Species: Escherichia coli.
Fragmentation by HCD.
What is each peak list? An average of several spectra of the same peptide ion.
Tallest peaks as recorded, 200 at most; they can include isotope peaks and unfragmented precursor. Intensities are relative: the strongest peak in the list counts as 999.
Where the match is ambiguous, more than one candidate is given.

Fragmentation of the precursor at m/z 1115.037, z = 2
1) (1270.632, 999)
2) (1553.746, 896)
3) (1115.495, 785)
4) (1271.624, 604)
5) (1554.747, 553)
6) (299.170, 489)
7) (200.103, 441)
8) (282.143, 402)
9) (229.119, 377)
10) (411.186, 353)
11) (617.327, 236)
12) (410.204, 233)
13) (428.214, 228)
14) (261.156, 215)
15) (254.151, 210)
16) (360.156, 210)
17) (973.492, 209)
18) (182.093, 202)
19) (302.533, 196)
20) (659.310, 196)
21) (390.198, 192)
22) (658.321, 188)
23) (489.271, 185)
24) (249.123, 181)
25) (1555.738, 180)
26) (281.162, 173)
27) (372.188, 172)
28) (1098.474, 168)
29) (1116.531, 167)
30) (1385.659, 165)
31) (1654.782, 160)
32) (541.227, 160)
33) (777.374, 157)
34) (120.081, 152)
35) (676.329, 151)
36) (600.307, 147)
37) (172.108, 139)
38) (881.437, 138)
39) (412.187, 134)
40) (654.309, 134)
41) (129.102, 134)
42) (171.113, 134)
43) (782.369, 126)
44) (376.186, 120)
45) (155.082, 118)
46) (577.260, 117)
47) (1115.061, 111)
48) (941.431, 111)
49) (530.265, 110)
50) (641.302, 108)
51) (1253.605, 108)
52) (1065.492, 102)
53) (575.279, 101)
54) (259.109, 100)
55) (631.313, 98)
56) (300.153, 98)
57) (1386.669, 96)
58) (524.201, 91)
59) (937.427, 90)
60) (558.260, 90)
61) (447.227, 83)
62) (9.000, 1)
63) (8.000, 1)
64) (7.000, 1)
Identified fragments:
  1270.632 y11
  1553.746 y14
  1271.624 y11 13C
  1554.747 y14 13C
  299.170 b3
  200.103 b2
  282.143 b3-NH3
  229.119 internal VE
  411.186 b4-NH3
  617.327 y5
  410.204 b4-H2O
  428.214 b4
  261.156 y2
  973.492 y8
  182.093 b2-H2O
  659.310 b6-NH3
  390.198 y3
  658.321 b6-H2O
  489.271 y4
  249.123 internal FT
  1555.738 y14 13C2
  281.162 b3-H2O
  372.188 y3-H2O
  1385.659 y12
  1654.782 y15
  541.227 internal PAENE
  777.374 y14++
  120.081 Imm-F
  676.329 b6
  600.307 y5-NH3
  172.108 a2
  412.187 internal PAEN
  654.309 internal PAENEI
  129.102 y1-H2O
  171.113 internal AV
  376.186 internal VEF
  941.431 b9-H2O
  1253.605 y11-NH3
  575.279 b5
  300.153 internal AVE
  1386.669 y12 13C
  558.260 b5-NH3
  447.227 internal AVEF
Peptide candidates:
- QAVEFTPADPAENEIQVENK, 99%
PTMs: none; Monoisotopic mass: 2228.0597 Da; Protein: Quinone oxidoreductase 1 (qorA, P28304); Protein's organism: Escherichia coli; Order taken from the database: Q1-A2, P7-A8, P10-E12, N13-I15, N19-K20